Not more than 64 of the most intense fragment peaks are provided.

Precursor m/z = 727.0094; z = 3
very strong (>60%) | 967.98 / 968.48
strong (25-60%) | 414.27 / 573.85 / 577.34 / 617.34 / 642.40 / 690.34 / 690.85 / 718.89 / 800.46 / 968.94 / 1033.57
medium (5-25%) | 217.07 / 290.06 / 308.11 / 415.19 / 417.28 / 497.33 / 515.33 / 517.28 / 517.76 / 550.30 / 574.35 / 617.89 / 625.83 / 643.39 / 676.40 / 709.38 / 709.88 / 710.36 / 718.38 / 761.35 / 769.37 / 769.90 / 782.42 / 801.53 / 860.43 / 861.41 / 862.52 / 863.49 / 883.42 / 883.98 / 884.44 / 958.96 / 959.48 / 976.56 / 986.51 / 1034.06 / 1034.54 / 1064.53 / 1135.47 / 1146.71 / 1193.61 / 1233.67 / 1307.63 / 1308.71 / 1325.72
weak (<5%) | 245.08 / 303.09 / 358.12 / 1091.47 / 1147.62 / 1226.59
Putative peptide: IMAGEDRQYEGEASPMPGLK (strong)
Mods: none | Calculated mass: 2178.0085 Da | Precursor error: -1.0 ppm | Bonds covered: 9 of 19 | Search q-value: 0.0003 | From protein: Energy-dependent translational throttle protein EttA (ettA, A0A1E7YKM1)
Fragment annotation:
ion	m/z
y18(2+)	967.98
y6	642.40
y19(2+)	1033.57
b6	617.34
y4	414.27
y8	800.46
b12(2+)	690.34
y10	986.51
b14(2+)	769.37
y6 isotope	643.39
b16(2+) or b8-H2O	883.42
y18-H2O(2+)	958.96
y8 isotope	801.53
b11(2+)	625.83
y4 isotope	415.19
b10	1193.61
a2	217.07
b9	1064.53
b2	245.08

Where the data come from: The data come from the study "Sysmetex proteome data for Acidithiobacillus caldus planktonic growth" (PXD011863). This one is from Acidithiobacillus caldus. Sample conditions: material: planktonic cells. Proteins were proteolysed with trypsin. Measured on LTQ Orbitrap Elite. Low-resolution MS/MS; allow 0.5 m/z on fragment masses.